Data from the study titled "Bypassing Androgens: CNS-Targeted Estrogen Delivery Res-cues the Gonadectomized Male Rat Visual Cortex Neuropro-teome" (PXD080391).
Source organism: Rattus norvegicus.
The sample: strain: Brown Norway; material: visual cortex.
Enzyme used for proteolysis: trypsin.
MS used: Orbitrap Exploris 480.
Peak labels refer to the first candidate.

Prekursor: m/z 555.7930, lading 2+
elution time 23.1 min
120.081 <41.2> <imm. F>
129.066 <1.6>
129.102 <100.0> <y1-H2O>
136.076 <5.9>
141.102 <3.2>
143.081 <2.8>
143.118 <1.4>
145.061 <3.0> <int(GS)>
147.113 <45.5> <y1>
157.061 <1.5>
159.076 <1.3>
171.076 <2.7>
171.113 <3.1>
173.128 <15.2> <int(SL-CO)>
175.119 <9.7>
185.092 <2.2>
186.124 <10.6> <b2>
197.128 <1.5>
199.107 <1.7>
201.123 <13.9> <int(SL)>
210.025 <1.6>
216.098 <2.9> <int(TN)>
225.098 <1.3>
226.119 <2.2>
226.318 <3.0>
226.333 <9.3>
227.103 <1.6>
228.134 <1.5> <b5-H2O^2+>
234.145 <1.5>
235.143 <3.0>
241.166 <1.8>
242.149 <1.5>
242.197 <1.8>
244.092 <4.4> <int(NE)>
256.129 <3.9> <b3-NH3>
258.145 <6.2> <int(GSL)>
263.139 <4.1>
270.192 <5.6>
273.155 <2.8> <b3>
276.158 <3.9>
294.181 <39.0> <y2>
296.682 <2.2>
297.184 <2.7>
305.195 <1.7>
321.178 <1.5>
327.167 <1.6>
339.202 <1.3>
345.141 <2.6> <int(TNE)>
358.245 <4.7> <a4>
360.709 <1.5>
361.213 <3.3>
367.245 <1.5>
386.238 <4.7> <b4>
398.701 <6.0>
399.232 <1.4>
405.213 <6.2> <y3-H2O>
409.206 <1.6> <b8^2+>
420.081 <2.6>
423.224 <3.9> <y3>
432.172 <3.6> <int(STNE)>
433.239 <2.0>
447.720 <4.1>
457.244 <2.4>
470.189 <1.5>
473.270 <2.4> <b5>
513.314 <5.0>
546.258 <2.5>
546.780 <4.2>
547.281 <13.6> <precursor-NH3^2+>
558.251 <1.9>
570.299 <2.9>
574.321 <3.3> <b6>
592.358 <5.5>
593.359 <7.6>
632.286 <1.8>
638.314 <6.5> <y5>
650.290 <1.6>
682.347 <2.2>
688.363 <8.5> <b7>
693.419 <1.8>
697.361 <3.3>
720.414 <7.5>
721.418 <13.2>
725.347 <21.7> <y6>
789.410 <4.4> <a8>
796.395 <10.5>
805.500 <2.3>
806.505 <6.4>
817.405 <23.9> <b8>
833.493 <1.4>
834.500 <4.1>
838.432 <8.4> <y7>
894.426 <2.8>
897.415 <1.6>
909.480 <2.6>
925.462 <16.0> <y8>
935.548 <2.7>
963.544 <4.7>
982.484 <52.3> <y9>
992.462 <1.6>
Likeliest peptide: KGSLSTNEFK 99%
Molecular formula: C48H79N13O17; Calculated mass: 1109.5717 Da; Share of listed intensity explained: 69%; Cleavages seen: 9 of 9; Order taken from the database: none
Likely interfering peptide: RLPPQQIEK, 2+, precursor 554.83. Ions: 270.192 -> b2, 276.158 -> y2, 367.245 -> b3, 592.358 -> b5, 720.414 -> b6, 833.493 -> b7